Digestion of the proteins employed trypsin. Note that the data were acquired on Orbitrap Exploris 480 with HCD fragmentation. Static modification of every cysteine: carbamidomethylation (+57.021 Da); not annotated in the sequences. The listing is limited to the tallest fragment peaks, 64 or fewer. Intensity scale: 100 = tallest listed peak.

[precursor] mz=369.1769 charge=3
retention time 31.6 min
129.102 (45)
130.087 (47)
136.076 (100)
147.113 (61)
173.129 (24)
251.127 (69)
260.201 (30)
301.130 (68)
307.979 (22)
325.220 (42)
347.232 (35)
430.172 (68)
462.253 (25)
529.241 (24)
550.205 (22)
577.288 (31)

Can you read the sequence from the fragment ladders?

Precursor neutral mass is 1104.509 Da (m/z 369.1769, charge state 3+).

y series, C-terminal end first, starting from the mass of water plus a proton (19.018):
y1 147.113: +128.095 = K
y2 260.201: +113.088 = L/I
y3 347.232: +87.031 = S
y4 462.253: +115.021 = D
y5 577.288: +115.035 = D
What remains between the final y ion and the whole peptide (MH+)? 528.23 = a gap of unknown composition

b series, read from the N-terminus, starting from a proton (1.007):
b2 301.130: +300.123 = a gap that fits H + Y, or N + W (order open)
b3 430.172: +129.042 = E
b4 529.241: +99.069 = V

What the steps support is [300.123 Da]EVDDSLK; they leave the rest open. L stands for leucine or isoleucine, which have the same mass.

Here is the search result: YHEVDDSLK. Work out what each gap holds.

- YH: calculated 300.122, observed 300.123
Its calculated mass is 1104.509 Da, and the precursor gives 1104.509.

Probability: 99%
Fragment ions: 136.08 imm Y; 430.17 b3; 301.13 b2; 147.11 y1; 130.09 y1-17; 129.10 y1-18; 347.23 y3; 577.29 y5; 260.20 y2; 462.25 y4; 529.24 b4